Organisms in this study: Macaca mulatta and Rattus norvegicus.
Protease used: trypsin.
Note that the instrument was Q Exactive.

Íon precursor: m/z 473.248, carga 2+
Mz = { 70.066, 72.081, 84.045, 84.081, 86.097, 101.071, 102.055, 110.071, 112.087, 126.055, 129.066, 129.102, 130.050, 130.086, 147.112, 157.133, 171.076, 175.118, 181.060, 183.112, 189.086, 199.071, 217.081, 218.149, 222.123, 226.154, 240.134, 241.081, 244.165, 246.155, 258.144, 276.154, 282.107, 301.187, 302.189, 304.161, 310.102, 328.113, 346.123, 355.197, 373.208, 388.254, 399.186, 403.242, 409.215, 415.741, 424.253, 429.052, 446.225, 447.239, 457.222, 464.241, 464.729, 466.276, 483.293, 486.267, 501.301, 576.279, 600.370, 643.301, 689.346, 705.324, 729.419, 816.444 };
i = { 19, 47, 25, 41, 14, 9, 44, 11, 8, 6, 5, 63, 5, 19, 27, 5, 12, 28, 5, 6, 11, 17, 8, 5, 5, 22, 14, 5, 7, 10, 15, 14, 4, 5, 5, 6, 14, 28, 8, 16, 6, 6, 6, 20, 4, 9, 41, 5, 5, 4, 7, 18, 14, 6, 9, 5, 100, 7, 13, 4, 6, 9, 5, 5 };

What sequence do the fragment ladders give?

The 2+ precursor at m/z 473.248 corresponds to a neutral mass of 944.481 Da.

y series, C-terminal residue first, counted from water plus a proton (19.018):
y1 147.112: +128.094 = K
y2 276.154: +129.042 = E
y4 501.301: +225.147 = a gap (could be K + P, in either order)
y5 600.370: +99.069 = V
y6 729.419: +129.049 = E
y7 816.444: +87.025 = S
MH+ minus the last y ion: 129.04 = E

In the b series, reading runs from the N-terminus and begins at a proton (1.007):
b2 217.081: +216.074 = a gap (could be C + L/I, or D + T, or E + S, in either order)
b3 346.123: +129.042 = E

Sequence with mass gaps: ESEV{225.147}EK.

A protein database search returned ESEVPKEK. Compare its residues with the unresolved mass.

225.147: PK, 225.148 by calculation
Total: 944.481 Da calculated, 944.481 Da from the precursor.

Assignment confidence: 99%
Fragment ions: 70.066 -> imm. P | 72.081 -> imm. V | 84.045 -> imm. E-H2O | 84.081 -> imm. K-NH3 | 102.055 -> a1 | 129.102 -> y1-H2O | 130.086 -> y1-NH3 | 147.112 -> y1 | 189.086 -> a2 | 199.071 -> b2-H2O | 217.081 -> b2 | 226.154 -> internal PK | 258.144 -> y2-H2O | 276.154 -> y2 | 328.113 -> b3-H2O | 346.123 -> b3 | 355.197 -> internal PKE | 464.241 -> prec-H2O++ | 464.729 -> prec-NH3++ | 483.293 -> y4-H2O | 501.301 -> y4 | 600.370 -> y5 | 729.419 -> y6 | 816.444 -> y7